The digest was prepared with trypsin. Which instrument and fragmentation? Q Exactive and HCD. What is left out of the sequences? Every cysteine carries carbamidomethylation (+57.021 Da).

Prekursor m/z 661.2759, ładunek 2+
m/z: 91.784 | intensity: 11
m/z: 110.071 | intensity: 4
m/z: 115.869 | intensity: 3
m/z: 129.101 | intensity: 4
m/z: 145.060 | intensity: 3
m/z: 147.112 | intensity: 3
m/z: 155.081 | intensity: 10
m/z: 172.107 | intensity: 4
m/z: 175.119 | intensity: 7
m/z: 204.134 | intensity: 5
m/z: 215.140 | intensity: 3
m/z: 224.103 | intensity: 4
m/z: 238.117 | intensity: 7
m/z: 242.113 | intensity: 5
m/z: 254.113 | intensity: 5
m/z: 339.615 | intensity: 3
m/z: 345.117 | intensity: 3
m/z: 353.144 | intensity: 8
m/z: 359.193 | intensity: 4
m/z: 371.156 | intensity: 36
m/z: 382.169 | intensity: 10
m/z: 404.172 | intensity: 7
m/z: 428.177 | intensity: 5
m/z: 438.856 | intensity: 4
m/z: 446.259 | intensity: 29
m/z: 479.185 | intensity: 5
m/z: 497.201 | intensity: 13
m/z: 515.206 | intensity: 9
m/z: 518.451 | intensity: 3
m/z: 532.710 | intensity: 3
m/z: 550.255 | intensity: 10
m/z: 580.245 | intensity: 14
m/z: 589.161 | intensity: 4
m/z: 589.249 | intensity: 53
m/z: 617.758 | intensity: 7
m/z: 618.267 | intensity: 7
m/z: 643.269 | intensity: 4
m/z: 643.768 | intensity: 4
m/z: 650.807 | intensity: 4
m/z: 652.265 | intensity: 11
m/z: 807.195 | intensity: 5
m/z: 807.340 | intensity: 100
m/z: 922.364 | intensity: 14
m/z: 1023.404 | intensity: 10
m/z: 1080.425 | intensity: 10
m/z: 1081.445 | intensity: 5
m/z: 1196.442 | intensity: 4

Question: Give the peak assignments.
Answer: 175.119 (y1), 550.255 (y6), 807.340 (y8), 404.172 (y8++), 922.364 (y9), 1023.404 (y10), 1080.425 (y11), 589.249 (y12++), 617.758 (y13++), 145.060 (b2), 242.113 (b3), 515.206 (b6), 580.245 (y12-H2O++), 224.103 (b3-H2O), 382.169 (b5-H2O), 497.201 (b6-H2O), 652.265 (parent-H2O++), 155.081 (int. GP), 371.156 (int. PGTD)

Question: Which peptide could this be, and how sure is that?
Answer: SGPGTDPCGSSSGR
Chance of being right: 99%

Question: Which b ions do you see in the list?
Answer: b2, b3 and b6.

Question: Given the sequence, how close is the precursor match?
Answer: The theoretical value, m/z 661.2755, yields a relative error of +0.6 ppm.

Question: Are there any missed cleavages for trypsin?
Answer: Zero.